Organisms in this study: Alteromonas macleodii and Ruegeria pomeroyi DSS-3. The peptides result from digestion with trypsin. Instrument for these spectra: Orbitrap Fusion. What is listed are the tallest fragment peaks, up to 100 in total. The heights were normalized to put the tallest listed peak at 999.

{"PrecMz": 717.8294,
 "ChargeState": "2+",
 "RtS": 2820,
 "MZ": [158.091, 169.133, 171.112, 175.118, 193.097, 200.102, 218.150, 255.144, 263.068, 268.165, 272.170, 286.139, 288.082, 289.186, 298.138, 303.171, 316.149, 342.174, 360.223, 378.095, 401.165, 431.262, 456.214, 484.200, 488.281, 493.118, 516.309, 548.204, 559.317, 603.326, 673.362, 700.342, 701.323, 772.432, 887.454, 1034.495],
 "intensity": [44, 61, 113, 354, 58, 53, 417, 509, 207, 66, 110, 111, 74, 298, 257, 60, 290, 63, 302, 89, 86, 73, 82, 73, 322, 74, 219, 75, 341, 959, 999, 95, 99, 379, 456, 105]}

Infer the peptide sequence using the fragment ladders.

The 2+ precursor ion, m/z 717.8294, has neutral mass 1433.644 Da.

For the y series, read from the C-terminus and start from water plus a proton (19.018):
y2 218.150: +199.132 = a mass that would fit A + K
y3 289.186: +71.036 = A
y4 360.223: +71.037 = A
y5 431.262: +71.039 = A
y6 488.281: +57.019 = G
y7 559.317: +71.036 = A
y8 673.362: +114.045 = N
y9 772.432: +99.070 = V
y10 887.454: +115.022 = D
y11 1034.495: +147.041 = M(+15.99)
The gap from the last y ion to the whole peptide (MH+) is 400.16, which corresponds to an open gap

b-ion series, N-terminus onward, starting at 1.007 (a proton):
b2 171.112: +170.105 = a mass that would fit A + V, or G + L/I
b3 286.139: +115.027 = D
b4 401.165: +115.026 = D
b5 548.204: +147.039 = M(+15.99)

Partial sequence: <gap 170.105>DDM[+15.9949]DVNAGAAA<gap 199.132>.

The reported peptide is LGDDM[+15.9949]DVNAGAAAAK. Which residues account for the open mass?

The gap of 170.105 is LG, calculated 170.106.
The gap of 199.132 is AK, calculated 199.132.
Whole peptide: calculated 1433.646 Da, measured 1433.644.

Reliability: 99%
Annotation:
| m/z | ion |
|---|---|
| 673.362 | y8 |
| 887.454 | y10 |
| 218.150 | y2 |
| 772.432 | y9 |
| 559.317 | y7 |
| 488.281 | y6 |
| 360.223 | y4 |
| 289.186 | y3 |
| 263.068 | int DM[+15.9949] |
| 171.112 | b2 |
| 286.139 | b3 |
| 1034.495 | y11 |
| 378.095 | int DDM[+15.9949] |
| 401.165 | b4 |
| 548.204 | b5 |
| 493.118 | int DDM[+15.9949]D |
| 288.082 | int GDD |
| 484.200 | b5-CH4SO |
| 431.262 | y5 |
| 342.174 | int VNAG |
| 200.102 | int AGA |